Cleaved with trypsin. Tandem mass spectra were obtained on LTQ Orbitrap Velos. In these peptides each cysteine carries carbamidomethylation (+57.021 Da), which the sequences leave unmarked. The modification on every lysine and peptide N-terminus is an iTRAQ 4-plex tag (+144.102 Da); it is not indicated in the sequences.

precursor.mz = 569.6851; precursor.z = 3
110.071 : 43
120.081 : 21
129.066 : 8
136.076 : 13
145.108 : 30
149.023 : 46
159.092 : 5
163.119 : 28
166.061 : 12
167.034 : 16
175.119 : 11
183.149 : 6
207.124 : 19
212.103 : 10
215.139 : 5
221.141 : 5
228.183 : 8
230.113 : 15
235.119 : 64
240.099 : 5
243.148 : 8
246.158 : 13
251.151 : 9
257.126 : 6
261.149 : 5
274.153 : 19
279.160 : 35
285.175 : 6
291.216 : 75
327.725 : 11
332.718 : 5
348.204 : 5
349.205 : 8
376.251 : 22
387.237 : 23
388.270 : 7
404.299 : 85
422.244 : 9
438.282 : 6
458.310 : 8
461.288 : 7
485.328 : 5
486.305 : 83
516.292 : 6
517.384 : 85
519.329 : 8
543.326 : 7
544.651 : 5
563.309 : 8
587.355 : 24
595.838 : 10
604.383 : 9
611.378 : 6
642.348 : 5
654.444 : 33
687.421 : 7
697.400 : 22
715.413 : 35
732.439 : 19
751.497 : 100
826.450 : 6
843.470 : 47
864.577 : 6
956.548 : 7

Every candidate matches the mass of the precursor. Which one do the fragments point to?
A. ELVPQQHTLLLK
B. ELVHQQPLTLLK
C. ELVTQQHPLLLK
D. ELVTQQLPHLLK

ELVTQQLPHLLK, listed as D. Matched b and y ions per candidate: 8 for A, 8 for B, 12 for C and 17 for D.

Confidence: 0.99
Peak annotations:
y5 751.50
y2 404.30
y3 517.38
b3 486.31
y1 291.22
PH internal 235.12
b6 843.47
imm(H) 110.07
b5 715.41
y4 654.44
whole tag 145.11
b4 587.36
b2 387.24
y5++ 376.25
b5-H2O 697.40
PH-CO internal 207.12
b1 274.15
TQ internal 230.11
a1 246.16
y4++ 327.73
b9++ 595.84
TQ-H2O internal 212.10
HL internal 251.15
a3 458.31
b7 956.55
LPHL internal 461.29
a5 687.42
QQ internal 257.13
b6-NH3 826.45
y6 864.58
y9++ 611.38
LPH internal 348.20